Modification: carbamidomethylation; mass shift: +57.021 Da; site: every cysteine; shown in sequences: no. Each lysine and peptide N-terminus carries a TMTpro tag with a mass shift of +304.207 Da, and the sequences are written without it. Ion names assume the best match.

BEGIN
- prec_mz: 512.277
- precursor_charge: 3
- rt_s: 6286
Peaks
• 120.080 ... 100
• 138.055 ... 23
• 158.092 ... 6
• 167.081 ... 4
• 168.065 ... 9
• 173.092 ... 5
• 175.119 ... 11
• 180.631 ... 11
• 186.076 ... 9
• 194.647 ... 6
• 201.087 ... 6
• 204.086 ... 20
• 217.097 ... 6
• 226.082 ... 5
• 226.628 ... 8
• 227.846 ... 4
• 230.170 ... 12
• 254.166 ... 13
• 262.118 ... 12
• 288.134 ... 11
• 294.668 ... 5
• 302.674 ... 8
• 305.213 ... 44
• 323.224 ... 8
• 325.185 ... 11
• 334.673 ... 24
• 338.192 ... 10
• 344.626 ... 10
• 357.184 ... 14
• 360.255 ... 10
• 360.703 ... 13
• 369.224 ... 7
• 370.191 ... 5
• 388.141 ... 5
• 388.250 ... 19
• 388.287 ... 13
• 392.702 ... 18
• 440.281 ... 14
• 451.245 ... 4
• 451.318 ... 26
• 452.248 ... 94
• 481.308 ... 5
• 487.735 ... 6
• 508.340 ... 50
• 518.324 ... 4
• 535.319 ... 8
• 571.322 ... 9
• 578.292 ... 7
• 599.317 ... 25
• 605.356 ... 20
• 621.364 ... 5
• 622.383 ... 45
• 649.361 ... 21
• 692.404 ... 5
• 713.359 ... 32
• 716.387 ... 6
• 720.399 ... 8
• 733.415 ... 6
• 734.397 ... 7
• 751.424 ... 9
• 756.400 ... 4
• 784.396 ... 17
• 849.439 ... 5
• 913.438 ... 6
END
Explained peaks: 451.318 y1 +K | 508.340 y2 +G | 622.383 y3 +N | 751.424 y4 +E | 452.248 b1 +M(ox) | 599.317 b2 +F | 713.359 b3 +N | 784.396 b4 +A | 913.438 b5 +E | 605.356 y3-17 | 733.415 y4-18 | 734.397 y4-17 | 535.319 b2-64 | 649.361 b3-64 | 720.399 b4-64 | 849.439 b5-64 | 571.322 a2 | 756.400 a4 | 173.092 internal-AE-28 | 201.087 internal-AE | 262.118 internal-FN | 120.080 Imm-F | 305.213 whole tag
Putative peptide: M(ox)FNAENGK
How sure: 99%
Chemical formula: C54[13C]14H109N13[15N]4O20S
Calculated monoisotopic mass: 1533.8107 Da
Matched intensity: 58%
From protein: Transaldolase (TALDO1, P37837)
Location: 330-337
Taxon: Homo sapiens
Neutral mass: 1533.809 Da

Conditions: The sample analysed here came from Homo sapiens. Sample details: method: TMTpro 18-plex, Orbitrap HCD MS2. The peptides come from proteins digested with trypsin. Ions fragmented via HCD.